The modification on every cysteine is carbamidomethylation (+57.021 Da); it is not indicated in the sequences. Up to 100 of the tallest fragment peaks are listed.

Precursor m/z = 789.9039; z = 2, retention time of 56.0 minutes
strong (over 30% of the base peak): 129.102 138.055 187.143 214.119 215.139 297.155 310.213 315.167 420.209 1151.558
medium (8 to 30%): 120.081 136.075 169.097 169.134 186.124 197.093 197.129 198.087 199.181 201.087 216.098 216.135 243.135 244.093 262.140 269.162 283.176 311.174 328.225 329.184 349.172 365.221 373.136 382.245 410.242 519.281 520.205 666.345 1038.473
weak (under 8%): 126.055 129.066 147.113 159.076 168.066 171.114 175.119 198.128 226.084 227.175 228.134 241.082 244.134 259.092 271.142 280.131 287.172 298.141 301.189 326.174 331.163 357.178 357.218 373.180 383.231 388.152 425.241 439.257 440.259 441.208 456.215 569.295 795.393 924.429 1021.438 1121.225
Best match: VNTILNEEFVASKD, confident
Error: -0.3 ppm | Matched intensity: 70% | Cleavages seen: 11 of 13 | Measured neutral mass: 1577.793 Da | Residues whose order the peaks leave open: V1-N2, K13-D14
Assigned peaks:
m/z 262.140: y2
m/z 349.172: y3
m/z 420.209: y4
m/z 519.281: y5
m/z 666.345: y6
m/z 795.393: y7
m/z 924.429: y8
m/z 1038.473: y9
m/z 1151.558: y10
m/z 214.119: b2
m/z 315.167: b3
m/z 331.163: y3-H2O
m/z 1021.438: y9-NH3
m/z 197.093: b2-NH3
m/z 297.155: b3-H2O
m/z 298.141: b3-NH3
m/z 410.242: b4-H2O
m/z 186.124: a2
m/z 287.172: a3
m/z 159.076: int(AS)
m/z 171.114: int(VA)
m/z 187.143: int(TI-CO)
m/z 197.129: int(TI-H2O)
m/z 198.087: int(NT-H2O)
m/z 199.181: int(IL-CO)
m/z 215.139: int(TI)
m/z 216.098: int(NT)
m/z 216.135: int(SK)
m/z 226.084: int(NE-H2O)
m/z 227.175: int(IL)
m/z 228.134: int(LN)
m/z 241.082: int(EE-H2O)
m/z 244.093: int(NE)
m/z 259.092: int(EE)
m/z 310.213: int(TIL-H2O)
m/z 311.174: int(NTI-H2O)
m/z 328.225: int(TIL)
m/z 329.184: int(NTI)
m/z 357.178: int(LNE)
m/z 373.136: int(NEE)
m/z 520.205: int(NEEF)
m/z 120.081: F immonium

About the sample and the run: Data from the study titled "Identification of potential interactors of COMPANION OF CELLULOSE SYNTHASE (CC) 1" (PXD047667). Species sampled: Arabidopsis thaliana. Recorded for this sample: material: seedlings; time: 10 days growth; medium: liquid half-strength Murashige and Skoog with 1% sucrose; extract: microsomal fraction, anti-GFP immunoprecipitation. The digestion used trypsin. The fragmentation method was HCD, and the measurements were made on Q Exactive HF.